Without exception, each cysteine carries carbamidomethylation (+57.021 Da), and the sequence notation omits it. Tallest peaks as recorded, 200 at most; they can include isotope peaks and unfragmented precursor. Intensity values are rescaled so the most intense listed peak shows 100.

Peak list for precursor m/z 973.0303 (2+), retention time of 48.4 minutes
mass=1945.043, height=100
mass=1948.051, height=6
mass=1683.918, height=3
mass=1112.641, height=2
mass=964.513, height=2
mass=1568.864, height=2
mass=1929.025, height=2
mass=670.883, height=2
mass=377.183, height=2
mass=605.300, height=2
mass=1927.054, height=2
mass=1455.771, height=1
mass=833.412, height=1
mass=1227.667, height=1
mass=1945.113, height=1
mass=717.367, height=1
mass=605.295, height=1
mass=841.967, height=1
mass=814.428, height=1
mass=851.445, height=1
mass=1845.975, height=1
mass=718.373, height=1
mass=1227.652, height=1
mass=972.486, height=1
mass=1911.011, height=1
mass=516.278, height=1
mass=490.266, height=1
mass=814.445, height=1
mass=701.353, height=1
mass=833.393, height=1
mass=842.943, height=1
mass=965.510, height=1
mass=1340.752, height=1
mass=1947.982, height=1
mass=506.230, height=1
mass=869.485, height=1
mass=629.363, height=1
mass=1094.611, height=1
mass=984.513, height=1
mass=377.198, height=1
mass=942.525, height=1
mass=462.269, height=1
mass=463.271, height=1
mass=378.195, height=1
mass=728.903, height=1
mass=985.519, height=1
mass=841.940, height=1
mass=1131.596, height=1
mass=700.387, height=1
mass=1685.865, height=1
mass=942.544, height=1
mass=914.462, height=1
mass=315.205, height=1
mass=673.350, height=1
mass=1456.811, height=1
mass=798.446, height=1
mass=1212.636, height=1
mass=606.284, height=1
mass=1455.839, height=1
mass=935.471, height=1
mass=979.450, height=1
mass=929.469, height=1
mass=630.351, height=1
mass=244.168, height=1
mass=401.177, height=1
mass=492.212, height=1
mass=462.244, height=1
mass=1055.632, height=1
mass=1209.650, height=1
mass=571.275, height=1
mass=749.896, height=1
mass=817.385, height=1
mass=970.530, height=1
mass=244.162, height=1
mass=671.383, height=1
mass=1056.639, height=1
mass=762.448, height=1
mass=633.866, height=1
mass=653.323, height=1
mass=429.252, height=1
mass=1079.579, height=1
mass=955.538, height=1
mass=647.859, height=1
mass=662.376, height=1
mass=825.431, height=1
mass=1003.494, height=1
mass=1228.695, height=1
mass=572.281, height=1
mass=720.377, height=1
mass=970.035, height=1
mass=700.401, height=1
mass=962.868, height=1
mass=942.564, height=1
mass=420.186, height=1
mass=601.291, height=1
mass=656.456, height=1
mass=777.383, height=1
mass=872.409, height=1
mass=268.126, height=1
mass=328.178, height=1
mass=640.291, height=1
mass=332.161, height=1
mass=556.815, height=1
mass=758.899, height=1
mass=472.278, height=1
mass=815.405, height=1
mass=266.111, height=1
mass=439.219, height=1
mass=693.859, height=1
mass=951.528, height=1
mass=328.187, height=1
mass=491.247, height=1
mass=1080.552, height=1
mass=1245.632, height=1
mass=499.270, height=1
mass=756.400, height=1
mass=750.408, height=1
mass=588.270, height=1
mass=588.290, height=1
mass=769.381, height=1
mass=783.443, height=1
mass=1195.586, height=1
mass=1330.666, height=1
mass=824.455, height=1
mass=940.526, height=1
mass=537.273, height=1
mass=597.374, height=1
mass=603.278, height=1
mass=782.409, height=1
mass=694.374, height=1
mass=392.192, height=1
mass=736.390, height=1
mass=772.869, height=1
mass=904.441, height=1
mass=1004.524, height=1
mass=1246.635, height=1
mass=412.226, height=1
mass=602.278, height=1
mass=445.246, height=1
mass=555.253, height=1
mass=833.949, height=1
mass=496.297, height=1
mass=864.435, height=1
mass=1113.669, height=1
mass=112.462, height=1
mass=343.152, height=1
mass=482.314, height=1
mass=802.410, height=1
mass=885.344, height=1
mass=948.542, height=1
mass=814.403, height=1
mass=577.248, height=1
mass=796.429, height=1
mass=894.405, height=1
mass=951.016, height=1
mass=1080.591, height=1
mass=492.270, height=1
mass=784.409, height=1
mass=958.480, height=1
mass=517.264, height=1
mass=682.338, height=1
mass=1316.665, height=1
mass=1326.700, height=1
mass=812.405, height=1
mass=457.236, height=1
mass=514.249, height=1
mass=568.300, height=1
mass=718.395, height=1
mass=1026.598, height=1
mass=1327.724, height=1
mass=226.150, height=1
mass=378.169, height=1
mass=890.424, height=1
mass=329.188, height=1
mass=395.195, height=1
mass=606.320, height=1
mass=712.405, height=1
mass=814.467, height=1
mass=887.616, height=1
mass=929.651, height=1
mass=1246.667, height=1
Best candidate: VYNLDIN[Deamidated]GLKNALSNAPK, high
Chemical formula: C86H141N23O28
Theoretical neutral mass: 1944.0316 Da
Bonds covered: 16 of 17
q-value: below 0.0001
Measured neutral mass: 1944.046 Da
Order not fixed by the main ion series: P17-K18
Identified fragments: 1945.043 = precursor; 1112.641 = y11; 964.513 = precursor-NH3++; 1568.864 = y15; 670.883 = y13++; 377.183 = b3; 1455.771 = y14; 833.412 = b7; 1227.667 = y12; 605.295 = b5; 841.967 = y16++; 851.445 = b16++; 1845.975 = y17; 1227.652 = b11-H2O; 516.278 = y5; 490.266 = b4; 814.445 = y8; 701.353 = b6-NH3; 842.943 = b16-NH3++; 1340.752 = y13; 629.363 = y6; 462.269 = a4; 1131.596 = b10; 942.544 = y9; 315.205 = y3; 244.168 = y2; 1055.632 = y10; 1209.650 = y12-H2O; 749.896 = b14-H2O++; 671.383 = y13++ isotope; 1056.639 = y10 isotope; 429.252 = y4; 662.376 = y13-NH3++; 700.401 = y7; 872.409 = b8-H2O; 758.899 = b14++; 815.405 = b7-H2O; 1245.632 = b11; 588.270 = b5-NH3; 1246.635 = b11 isotope; 412.226 = y4-NH3; 796.429 = y8-H2O; 890.424 = b8

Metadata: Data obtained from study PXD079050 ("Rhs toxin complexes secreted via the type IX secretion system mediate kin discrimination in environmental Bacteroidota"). The analysed material came from Chryseobacterium nematophagum. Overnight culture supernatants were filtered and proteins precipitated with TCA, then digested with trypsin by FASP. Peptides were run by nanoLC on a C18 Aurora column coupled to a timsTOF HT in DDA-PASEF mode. Conditions of this sample: material: culture supernatant (secreted proteins); genotype: wild type; time: overnight culture; extract: TCA precipitation. Proteins were digested with trypsin. What were the spectra measured on? timsTOF HT.